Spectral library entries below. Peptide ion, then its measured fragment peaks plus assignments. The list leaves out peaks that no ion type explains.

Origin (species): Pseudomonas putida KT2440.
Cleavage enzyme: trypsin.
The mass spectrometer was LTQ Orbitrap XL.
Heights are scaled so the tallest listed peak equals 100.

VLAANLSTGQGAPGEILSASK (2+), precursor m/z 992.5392
213.1588	12	b2
234.1439	3	y2
284.1955	18	b3
370.2079	10	internal-LAAN
392.2146	24	y4
452.2493	15	b5-NH3
469.2819	7	b5
505.2979	19	y5
565.3356	7	b6-NH3
582.3578	12	b6
618.3852	4	y6
901.4993	100	y9
972.5402	8	y10
983.5319	19	parent-H2O^2
1029.5571	51	y11
1214.6320	39	y13
1315.6852	33	y14
1402.7113	67	y15
1515.7937	13	y16
1629.8354	3	y17
Reliability: 0.99

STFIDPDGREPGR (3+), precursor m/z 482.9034
120.0807	40	Imm-F
161.0911	11	a2
175.1176	5	y1
189.0868	6	b2
329.1920	3	y3
336.1826	47	y6^2
442.2211	100	y8^2
499.7318	16	y9^2
556.2746	19	y10^2
629.8083	43	y11^2
Reliability: 0.99

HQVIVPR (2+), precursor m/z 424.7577
72.0810	5	Imm-V
86.0968	30	Imm-L/I
101.0712	14	Imm-Q
110.0713	100	Imm-H
249.0978	10	b2-NH3
255.1447	5	y2-NH3
266.1237	22	b2
272.1719	2	y2
484.3235	11	y4
583.3906	47	y5
711.4500	29	y6
Reliability: 0.99

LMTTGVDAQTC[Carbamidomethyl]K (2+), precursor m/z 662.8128
129.1021	52	y1-H2O
147.1124	4	y1
217.1359	100	a2
245.1316	47	b2
307.1415	4	y2
408.1901	23	y3
607.2850	16	y5
722.3081	42	y6
821.3846	8	y7
878.4011	59	y8
979.4501	30	y9
1080.4913	71	y10
Reliability: 0.99

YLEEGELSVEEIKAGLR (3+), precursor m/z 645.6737
136.0755	94	Imm-Y
187.0709	14	internal-EG
249.1594	100	a2
277.1543	29	b2
345.2230	3	y3
416.2599	10	y4
544.3565	11	y5
551.3145	12	y10^2
607.8595	14	y11^2
657.4438	5	y6
700.8918	23	y13^2
765.4149	15	y14^2
786.4843	10	y7
820.9270	11	y15-H2O^2
829.9289	26	y15^2
915.5217	28	y8
1014.5886	6	y9
1101.6246	31	y10
1214.7040	3	y11
Reliability: 0.99

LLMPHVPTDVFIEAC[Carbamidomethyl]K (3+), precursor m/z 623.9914
199.1799	100	a2
209.1400	28	internal-HV-CO
227.1750	54	b2
235.1187	83	internal-PH
237.1345	39	internal-HV
307.1423	36	y2
334.1860	27	internal-PHV
366.1573	10	internal-MPH
378.1794	40	y3
465.2249	10	internal-MPHV
489.2130	16	y4-H2O
507.2219	69	y4
620.3059	55	y5
647.3136	9	internal-PHVPTD
691.3915	33	b6
767.3751	55	y6
1004.5170	29	b9
1103.5988	15	b10
1179.5667	84	y10
Reliability: 0.99